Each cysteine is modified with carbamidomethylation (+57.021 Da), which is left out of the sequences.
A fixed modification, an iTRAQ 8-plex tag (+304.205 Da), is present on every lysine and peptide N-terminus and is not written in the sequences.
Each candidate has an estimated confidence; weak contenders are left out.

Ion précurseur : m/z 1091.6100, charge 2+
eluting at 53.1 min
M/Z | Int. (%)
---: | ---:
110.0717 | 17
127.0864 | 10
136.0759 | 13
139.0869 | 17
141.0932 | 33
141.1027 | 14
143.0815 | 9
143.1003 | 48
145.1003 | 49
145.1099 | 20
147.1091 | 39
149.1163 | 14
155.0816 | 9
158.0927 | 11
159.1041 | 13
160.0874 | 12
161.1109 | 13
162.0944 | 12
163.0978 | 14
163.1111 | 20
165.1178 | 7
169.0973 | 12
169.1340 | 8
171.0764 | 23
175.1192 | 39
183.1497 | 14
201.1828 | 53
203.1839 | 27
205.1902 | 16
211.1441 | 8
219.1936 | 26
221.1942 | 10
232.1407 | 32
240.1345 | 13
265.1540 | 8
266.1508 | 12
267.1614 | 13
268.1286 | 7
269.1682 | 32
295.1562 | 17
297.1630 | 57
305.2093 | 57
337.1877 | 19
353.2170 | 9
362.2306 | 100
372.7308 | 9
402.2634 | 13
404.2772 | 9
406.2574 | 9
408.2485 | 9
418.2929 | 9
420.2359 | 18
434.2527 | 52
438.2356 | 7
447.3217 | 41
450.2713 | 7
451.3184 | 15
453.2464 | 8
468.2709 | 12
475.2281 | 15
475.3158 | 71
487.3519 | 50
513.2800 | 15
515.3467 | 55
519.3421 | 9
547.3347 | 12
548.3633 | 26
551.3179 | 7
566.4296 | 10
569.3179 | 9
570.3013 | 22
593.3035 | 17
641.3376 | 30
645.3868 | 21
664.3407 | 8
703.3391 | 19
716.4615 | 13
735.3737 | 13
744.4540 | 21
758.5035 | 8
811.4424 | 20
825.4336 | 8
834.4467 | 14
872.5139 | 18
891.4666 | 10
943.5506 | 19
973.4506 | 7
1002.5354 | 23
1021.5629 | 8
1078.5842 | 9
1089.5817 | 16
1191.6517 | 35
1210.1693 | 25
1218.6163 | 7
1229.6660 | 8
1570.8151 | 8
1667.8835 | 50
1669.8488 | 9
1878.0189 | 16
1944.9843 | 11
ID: PLPPAAIESPAVAAPAYSR
Probability: 99%
Alternative assignments: none in contention
Intensity explained: 18%
Bond coverage: 12 of 18
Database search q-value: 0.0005
Protein: Heat shock protein beta-1 (HSPB1, P04792)
Location: 57-75
Protein's organism: Homo sapiens
Order not shown by the fragments: P4-I7, P15-S18
Ions assigned: 515.3467: b2 | 1667.8835: y17 | 487.3519: a2 | 175.1192: y1 | 1002.5354: y10 | 593.3035: y5 | 1089.5817: y11 | 834.4467: y8 | 402.2634: b1 | 136.0759: imm Y | 735.3737: y7 | 158.0927: y1-NH3 | 825.4336: y17-H2O 2+ | 664.3407: y6 | 1570.8151: y16 | 453.2464: y9 2+ | 1218.6163: y12

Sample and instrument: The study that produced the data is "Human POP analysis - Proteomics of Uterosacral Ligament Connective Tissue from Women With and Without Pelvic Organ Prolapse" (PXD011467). This sample is of Homo sapiens origin. Experimental condition: material: uterosacral ligament connective tissue. For digestion, trypsin was used. Spectra were acquired on Q Exactive.